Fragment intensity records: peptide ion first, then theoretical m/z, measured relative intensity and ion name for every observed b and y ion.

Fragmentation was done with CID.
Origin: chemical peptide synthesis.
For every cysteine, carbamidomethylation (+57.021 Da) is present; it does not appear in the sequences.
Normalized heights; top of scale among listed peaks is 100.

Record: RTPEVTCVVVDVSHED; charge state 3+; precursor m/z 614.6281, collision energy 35
263.087=6 <y2>
342.687=3 <b6^2+>
351.140=1 <y6^2+>
355.209=2 <b3>
400.146=44 <y3>
400.675=11 <y7^2+>
422.703=3 <b7^2+>
450.209=11 <y8^2+>
472.237=28 <b8^2+>
484.251=3 <b4>
487.178=19 <y4>
499.743=5 <y9^2+>
521.771=73 <b9^2+>
571.305=55 <b10^2+>
579.758=12 <y10^2+>
583.320=12 <b5>
586.247=24 <y5>
628.819=14 <b11^2+>
630.282=4 <y11^2+>
678.353=23 <b12^2+>
679.816=1 <y12^2+>
684.367=5 <b6>
701.274=22 <y6>
721.869=100 <b13^2+>
744.338=3 <y13^2+>
790.398=78 <b14^2+>
792.864=2 <y14^2+>
800.342=36 <y7>
843.388=2 <y15^2+>
844.398=4 <b7>
854.920=66 <b15^2+>
899.411=11 <y8>
943.467=10 <b8>
998.479=2 <y9>
1042.535=5 <b9>

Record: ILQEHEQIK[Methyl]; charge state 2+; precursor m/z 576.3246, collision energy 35
227.175=14 <b2>
274.213=6 <y2>
311.171=1 <b5^2+>
334.690=5 <y5^2+>
355.234=11 <b3>
399.211=3 <y6^2+>
402.271=14 <y3>
439.722=2 <b7^2+>
463.241=38 <y7^2+>
484.277=11 <b4>
519.783=100 <y8^2+>
531.314=28 <y4>
621.336=8 <b5>
668.373=56 <y5>
750.378=13 <b6>
797.415=66 <y6>
878.437=8 <b7>
925.474=69 <y7>
991.521=22 <b8>
1038.558=3 <y8>

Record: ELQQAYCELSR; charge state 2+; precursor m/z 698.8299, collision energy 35
262.151=18 <y2>
371.193=4 <b3>
375.235=11 <y3>
499.251=3 <b4>
504.278=22 <y4>
513.737=3 <y8^2+>
570.288=18 <b5>
577.767=28 <y9^2+>
634.309=2 <y10^2+>
664.308=69 <y5>
733.352=10 <b6>
827.372=100 <y6>
893.382=4 <b7>
898.409=52 <y7>
1022.425=2 <b8>
1026.467=40 <y8>
1135.509=10 <b9>
1154.526=4 <y9>
1222.541=4 <b10>

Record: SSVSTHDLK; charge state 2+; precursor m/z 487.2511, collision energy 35
147.113=8 <y1>
175.071=6 <b2>
260.197=71 <y2>
274.140=2 <b3>
350.685=5 <y6^2+>
357.656=1 <b7^2+>
361.172=4 <b4>
375.224=9 <y3>
400.219=47 <y7^2+>
443.735=18 <y8^2+>
512.283=12 <y4>
599.278=5 <b6>
613.330=19 <y5>
700.362=73 <y6>
714.305=100 <b7>
799.431=21 <y7>
827.389=12 <b8>

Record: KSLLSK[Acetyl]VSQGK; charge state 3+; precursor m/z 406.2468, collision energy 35
147.113=2 <y1>
204.134=7 <y2>
210.116=7 <y4^2+>
216.134=2 <b2>
259.650=23 <y5^2+>
265.171=2 <b5^2+>
329.218=8 <b3>
332.193=9 <y3>
344.703=15 <y6^2+>
350.224=49 <b6^2+>
388.219=53 <y7^2+>
399.758=84 <b7^2+>
419.225=100 <y4>
442.302=30 <b4>
443.274=13 <b8^2+>
444.761=4 <y8^2+>
501.303=3 <y9^2+>
507.303=8 <b9^2+>
518.293=89 <y5>
529.334=12 <b5>
535.814=8 <b10^2+>
544.819=9 <y10^2+>
688.399=2 <y6>
699.440=31 <b6>
798.508=3 <b7>

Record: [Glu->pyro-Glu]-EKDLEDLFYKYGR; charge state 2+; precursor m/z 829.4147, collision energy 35
232.140=1 <y2>
240.134=2 <b2>
355.161=16 <b3>
395.204=32 <y3>
468.245=13 <b4>
473.761=5 <y7^2+>
523.299=45 <y4>
531.274=4 <y8^2+>
568.269=1 <b9^2+>
595.796=2 <y9^2+>
597.288=15 <b5>
652.338=50 <y10^2+>
686.362=82 <y5>
709.851=35 <y11^2+>
712.315=35 <b6>
713.848=9 <b11^2+>
773.899=3 <y12^2+>
833.430=34 <y6>
946.515=100 <y7>
972.467=11 <b8>
1061.542=89 <y8>
1135.531=10 <b9>
1190.584=37 <y9>
1263.626=12 <b10>
1303.668=11 <y10>
1418.695=4 <y11>
1426.689=9 <b11>
1483.710=4 <b12>

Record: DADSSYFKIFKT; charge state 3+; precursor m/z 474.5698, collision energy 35
187.071=12 <b2>
302.098=4 <b3>
318.708=2 <y5^2+>
392.242=1 <y6^2+>
395.229=1 <y3>
508.313=2 <y4>
517.289=7 <y8^2+>
560.805=34 <y9^2+>
618.319=100 <y10^2+>
653.838=2 <y11^2+>

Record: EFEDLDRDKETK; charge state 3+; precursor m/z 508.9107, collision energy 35
248.160=10 <y2>
253.153=1 <y4^2+>
388.717=7 <y6^2+>
446.230=4 <y7^2+>
502.772=100 <y8^2+>
560.286=8 <y9^2+>
624.807=8 <y10^2+>
639.286=4 <b10^2+>
689.810=4 <b11^2+>
698.341=1 <y11^2+>
776.426=5 <y6>

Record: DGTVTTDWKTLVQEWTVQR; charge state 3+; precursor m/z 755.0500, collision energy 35
274.103=3 <b3>
303.178=6 <y2>
345.190=2 <y5^2+>
373.172=4 <b4>
402.246=12 <y3>
409.711=1 <y6^2+>
474.219=9 <b5>
503.294=21 <y4>
523.275=7 <y8^2+>
553.262=2 <b10^2+>
575.267=2 <b6>
609.804=4 <b11^2+>
630.341=2 <y10^2+>
659.338=13 <b12^2+>
689.373=27 <y5>
690.294=14 <b7>
694.388=6 <y11^2+>
723.367=12 <b13^2+>
787.428=19 <y12^2+>
818.416=15 <y6>
844.941=13 <y13^2+>
876.373=4 <b8>
880.928=13 <b15^2+>
895.465=24 <y14^2+>
931.452=14 <b16^2+>
946.474=100 <y7>
980.986=4 <b17^2+>
995.523=24 <y16^2+>
1004.468=2 <b9>
1045.542=20 <y8>
1046.047=15 <y17^2+>
1105.516=2 <b10>
1218.600=6 <b11>
1317.668=5 <b12>